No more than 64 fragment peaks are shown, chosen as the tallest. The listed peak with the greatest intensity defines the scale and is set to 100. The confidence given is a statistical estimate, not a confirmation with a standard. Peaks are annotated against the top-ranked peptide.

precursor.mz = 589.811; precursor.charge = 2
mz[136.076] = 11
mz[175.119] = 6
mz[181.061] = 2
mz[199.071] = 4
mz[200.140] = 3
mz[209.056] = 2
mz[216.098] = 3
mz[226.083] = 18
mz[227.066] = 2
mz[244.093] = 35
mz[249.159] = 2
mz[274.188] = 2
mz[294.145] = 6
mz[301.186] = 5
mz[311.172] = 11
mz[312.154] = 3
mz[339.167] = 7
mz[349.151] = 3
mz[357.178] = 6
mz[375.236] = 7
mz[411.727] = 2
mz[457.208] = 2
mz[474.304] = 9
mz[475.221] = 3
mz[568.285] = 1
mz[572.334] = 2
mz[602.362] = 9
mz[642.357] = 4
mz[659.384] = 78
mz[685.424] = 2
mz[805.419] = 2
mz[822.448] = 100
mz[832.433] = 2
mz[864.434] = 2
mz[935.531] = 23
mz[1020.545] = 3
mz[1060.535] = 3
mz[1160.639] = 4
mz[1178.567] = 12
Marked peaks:
ion	m/z
imm. Y	136.08
y1	175.12
a2	216.10
b2-H2O	226.08
b2-NH3	227.07
b2	244.09
y2	274.19
b3-H2O	339.17
internal YGQ	349.15
b3	357.18
y3	375.24
y7++	411.73
y4	474.30
y5	602.36
y6-NH3	642.36
y6	659.38
y7-NH3	805.42
y7	822.45
y8	935.53
Peptide matches: {"ENIYGQVTVR": "99%"}
PTMs: none
Order not fixed by the main ion series: E1-N2

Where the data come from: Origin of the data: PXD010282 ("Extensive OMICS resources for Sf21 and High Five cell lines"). Species in the dataset: Spodoptera frugiperda and Trichoplusia ni. Recorded for this sample: strain: High Five; material: cells; extract: tryptic peptides, high pH reversed-phase prefractionated; method: MaxQuant Andromeda peak list, HCD FTMS. Protease used: trypsin. Processing: isotope clusters collapsed and converted to charge 1; other peaks left as measured.